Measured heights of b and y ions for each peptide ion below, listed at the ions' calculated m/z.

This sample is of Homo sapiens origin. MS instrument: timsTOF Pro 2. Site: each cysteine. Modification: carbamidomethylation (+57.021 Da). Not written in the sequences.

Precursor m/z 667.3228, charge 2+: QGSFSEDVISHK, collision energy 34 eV
371.204 57 y3
420.188 64 b4
484.288 100 y4
698.383 36 y6
751.289 38 b7
914.458 81 y8
1148.558 17 y10

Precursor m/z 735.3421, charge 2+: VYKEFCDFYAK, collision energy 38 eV
218.150 58 y2
263.139 52 b2
381.213 65 y3
391.234 70 b3
520.277 76 b4
528.282 100 y4
643.309 68 y5
667.345 28 b5
803.339 81 y6
827.376 12 b6
942.403 48 b7
950.408 65 y7
1079.450 43 y8
1089.471 11 b8
1207.545 85 y9
1252.534 26 b9
1370.609 69 y10

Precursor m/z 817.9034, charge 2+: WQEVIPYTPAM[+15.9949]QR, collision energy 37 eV
315.145 35 b2
444.188 58 b3
450.213 30 y3
543.256 52 b4
618.303 7 y5
656.340 34 b5
719.350 21 y6
882.414 11 y7
916.456 24 b7
979.467 100 y8
1017.504 6 b8
1092.551 28 y9
1191.619 36 y10
1320.662 33 y11

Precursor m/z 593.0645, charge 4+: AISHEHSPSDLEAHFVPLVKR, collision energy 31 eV
303.214 15 y2
338.164 10 b6^2
402.282 19 y3
409.219 25 b4
430.206 29 b8^2
498.311 23 y8^2
515.366 13 y4
531.236 28 b10^2
533.830 17 y9^2
538.262 9 b5
612.419 100 y5
652.299 28 b12^2
654.893 24 y11^2
675.321 17 b6
687.818 19 b13^2
711.488 19 y6
755.922 10 y13^2
756.347 4 b14^2
804.449 10 y14^2
858.556 36 y7
879.416 28 b16^2
995.615 9 y8
1066.652 9 y9
1303.591 4 b12
1308.779 9 y11

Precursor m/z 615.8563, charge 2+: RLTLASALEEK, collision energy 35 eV
276.155 98 y2
484.324 12 b4
518.282 16 y4
589.319 12 y5
642.393 53 b6
676.351 36 y6
713.430 100 b7
826.515 32 b8
955.557 12 b9
961.520 12 y9
1084.600 42 b10

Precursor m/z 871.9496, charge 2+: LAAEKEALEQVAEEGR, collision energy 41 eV
361.183 74 y3
490.226 12 y4
561.263 30 y5
642.346 50 b6
660.331 68 y6
788.390 28 y7
917.432 12 y8
955.509 51 b9
1030.516 100 y9
1230.596 34 y11

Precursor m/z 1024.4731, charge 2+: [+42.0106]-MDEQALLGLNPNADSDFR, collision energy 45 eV
322.187 6 y2
418.128 12 b3
524.246 25 y4
546.186 36 b4
617.224 100 b5
639.273 21 y5
710.310 14 y6
730.308 47 b6
824.353 5 y7
843.392 37 b7
900.413 10 b8
921.406 56 y8
1035.449 38 y9
1127.540 10 b10
1148.533 13 y10
1205.555 40 y11
1224.593 6 b11
1318.639 19 y12
1431.723 34 y13
1502.760 15 y14

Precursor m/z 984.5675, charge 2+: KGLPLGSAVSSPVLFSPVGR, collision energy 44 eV
428.262 24 y4
566.366 42 b6
823.504 100 b9
910.536 40 b10
1058.599 46 y10
1244.700 92 y12
1402.769 22 y14
1459.790 48 y15

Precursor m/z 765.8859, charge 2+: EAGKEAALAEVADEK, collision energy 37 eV
391.182 52 y3
515.246 100 b5
586.283 68 b6
657.320 30 b7
690.330 48 y6
761.368 87 y7
770.404 23 b8
874.452 35 y8
1016.526 12 y10
1140.589 31 b12
1145.568 40 y11
1255.616 34 b13
1384.659 10 b14

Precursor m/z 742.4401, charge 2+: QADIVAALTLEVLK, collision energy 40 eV
315.130 28 b3
359.265 31 y3
428.214 10 b4
488.308 69 y4
527.282 31 b5
598.320 34 b6
601.392 17 y5
702.440 19 y6
815.524 45 y7
886.561 40 y8
957.598 100 y9
1056.666 48 y10
1169.750 41 y11
1284.777 10 y12

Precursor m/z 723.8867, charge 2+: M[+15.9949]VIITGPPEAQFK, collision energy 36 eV
247.111 19 b2
360.195 81 b3
473.279 39 b4
493.277 49 y4
631.348 33 b6
719.372 13 y6
816.425 68 y7
873.446 32 y8
974.494 15 y9
1087.578 100 y10
1200.662 14 y11